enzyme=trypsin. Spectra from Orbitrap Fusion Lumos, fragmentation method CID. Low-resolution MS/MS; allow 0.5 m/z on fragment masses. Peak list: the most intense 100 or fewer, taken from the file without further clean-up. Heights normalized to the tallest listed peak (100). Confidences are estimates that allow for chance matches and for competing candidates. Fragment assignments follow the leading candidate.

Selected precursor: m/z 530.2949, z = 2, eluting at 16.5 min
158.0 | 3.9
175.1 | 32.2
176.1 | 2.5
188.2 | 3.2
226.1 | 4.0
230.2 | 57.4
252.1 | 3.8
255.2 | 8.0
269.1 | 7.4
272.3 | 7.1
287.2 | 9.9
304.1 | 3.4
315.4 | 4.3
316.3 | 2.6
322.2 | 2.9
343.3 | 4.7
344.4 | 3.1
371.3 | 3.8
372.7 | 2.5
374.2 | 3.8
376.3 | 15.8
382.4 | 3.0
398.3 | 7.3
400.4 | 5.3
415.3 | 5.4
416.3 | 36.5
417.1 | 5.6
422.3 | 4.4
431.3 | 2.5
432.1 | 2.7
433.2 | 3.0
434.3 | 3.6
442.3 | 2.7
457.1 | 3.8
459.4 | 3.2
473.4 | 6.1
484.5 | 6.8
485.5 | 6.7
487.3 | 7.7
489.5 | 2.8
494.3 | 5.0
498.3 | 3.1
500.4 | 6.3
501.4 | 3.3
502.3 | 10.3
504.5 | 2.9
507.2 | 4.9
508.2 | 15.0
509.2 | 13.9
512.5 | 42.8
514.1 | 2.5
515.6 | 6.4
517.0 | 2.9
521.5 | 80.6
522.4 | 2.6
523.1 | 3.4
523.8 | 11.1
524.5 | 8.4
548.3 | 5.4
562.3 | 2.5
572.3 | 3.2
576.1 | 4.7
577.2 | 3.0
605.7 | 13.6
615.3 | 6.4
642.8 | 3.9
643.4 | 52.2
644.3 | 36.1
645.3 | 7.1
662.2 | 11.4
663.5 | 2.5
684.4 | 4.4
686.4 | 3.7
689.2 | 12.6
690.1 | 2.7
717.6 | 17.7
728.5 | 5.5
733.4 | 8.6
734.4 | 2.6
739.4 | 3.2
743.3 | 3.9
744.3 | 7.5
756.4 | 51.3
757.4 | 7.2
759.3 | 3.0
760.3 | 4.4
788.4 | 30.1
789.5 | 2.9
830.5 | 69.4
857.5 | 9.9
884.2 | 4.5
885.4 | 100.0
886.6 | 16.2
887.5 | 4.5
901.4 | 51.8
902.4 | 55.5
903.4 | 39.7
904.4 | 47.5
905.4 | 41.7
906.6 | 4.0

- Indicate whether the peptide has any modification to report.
  Yes, specifically a TMT 6/10/11-plex tag on the N-terminus.

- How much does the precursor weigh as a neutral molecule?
  A neutral mass of 1058.575 Da follows from (m/z − 1.00728) × 2.

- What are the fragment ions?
  - 175.1: y1 +R
- 304.1: y2 +E
- 548.3: y4 +ML
- 662.2: y5 +N
- 733.4: y6 +A
- 398.3: b2 +[TMT6plex]-PA
- 512.5: b3 +N
- 643.4: b4 +M
- 756.4: b5 +L
- 885.4: b6 +E
- 287.2: y2-17
- 494.3: b3-18
- 739.4: b5-17
- 857.5: a6
- 521.5: precursor-18(2+)
- 734.4: y6 isotope
- 757.4: b5 isotope
- 886.6: b6 isotope

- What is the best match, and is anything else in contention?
  [TMT6plex]-PANMLER
Est. probability: 0.99

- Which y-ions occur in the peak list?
  y1, y2, y4, y5 and y6.

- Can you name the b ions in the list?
  b2, b3, b4, b5 and b6.